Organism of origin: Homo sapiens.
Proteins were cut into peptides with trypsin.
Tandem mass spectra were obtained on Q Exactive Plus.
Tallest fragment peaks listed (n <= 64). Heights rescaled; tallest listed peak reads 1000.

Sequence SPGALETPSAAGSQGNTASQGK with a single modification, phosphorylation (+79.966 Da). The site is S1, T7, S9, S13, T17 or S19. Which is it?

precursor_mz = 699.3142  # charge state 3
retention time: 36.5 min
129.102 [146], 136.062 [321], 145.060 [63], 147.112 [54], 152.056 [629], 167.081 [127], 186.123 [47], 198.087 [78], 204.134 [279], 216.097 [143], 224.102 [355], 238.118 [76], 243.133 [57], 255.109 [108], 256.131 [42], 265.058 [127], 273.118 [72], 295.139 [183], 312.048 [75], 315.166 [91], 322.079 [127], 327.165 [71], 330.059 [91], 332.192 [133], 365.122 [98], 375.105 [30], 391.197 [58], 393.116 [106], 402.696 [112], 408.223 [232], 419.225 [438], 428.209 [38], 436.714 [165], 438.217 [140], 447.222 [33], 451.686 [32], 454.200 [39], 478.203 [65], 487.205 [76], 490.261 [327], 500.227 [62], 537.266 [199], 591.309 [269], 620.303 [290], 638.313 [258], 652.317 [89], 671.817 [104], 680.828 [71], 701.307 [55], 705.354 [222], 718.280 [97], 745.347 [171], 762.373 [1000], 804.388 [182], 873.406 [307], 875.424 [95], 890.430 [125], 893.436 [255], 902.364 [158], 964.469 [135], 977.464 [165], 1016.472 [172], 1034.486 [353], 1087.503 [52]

It sits on S1: S[Phospho]PGALETPSAAGSQGNTASQGK. Putting the modification on S1 matches b2+ at 265.058, b3+ at 322.079 and b4+ at 393.116; putting it on T7 does not. Checked against b2+ at 265.058, b3+ at 322.079 and b4+ at 393.116: S1 fits, no fit for S9. Judged by b2+ at 265.058, y10+ at 977.464 and y11+ at 1034.486, the fit is to S1 and not to S13.

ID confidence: high, 99%
Marked peaks:
* 129.102 = y1-H2O+
* 145.060 = internal GS
* 147.112 = y1+
* 167.081 = b2-H3PO4+
* 186.123 = y2-H2O+
* 198.087 = internal SQ-H2O
* 204.134 = y2+
* 216.097 = internal SQ
* 224.102 = b3-H3PO4+
* 238.118 = internal PSA-H2O
* 243.133 = internal LE
* 255.109 = internal GSQ-H2O
* 256.131 = internal PSA
* 265.058 = b2+
* 273.118 = internal GSQ
* 295.139 = b4-H3PO4+
* 315.166 = y3-NH3+
* 322.079 = b3+
* 327.165 = internal PSAA
* 332.192 = y3+
* 365.122 = a4+
* 375.105 = b4-H2O+
* 393.116 = b4+
* 408.223 = b5-H3PO4+
* 419.225 = y4+
* 436.714 = y9-H2O++
* 490.261 = y5+
* 537.266 = b6-H3PO4+
* 591.309 = y6+
* 638.313 = b7-H3PO4+
* 671.817 = y15-H2O++
* 680.828 = y15++
* 705.354 = y7+
* 718.280 = b7-H2O+
* 745.347 = y8-NH3+
* 762.373 = y8+
* 873.406 = y9-NH3+
* 890.430 = y9+
* 893.436 = b10-H3PO4+
* 902.364 = b9-H2O+
* 964.469 = b11-H3PO4+
* 977.464 = y10+
* 1016.472 = y11-H2O+
* 1034.486 = y11+
* 1087.503 = y12-H2O+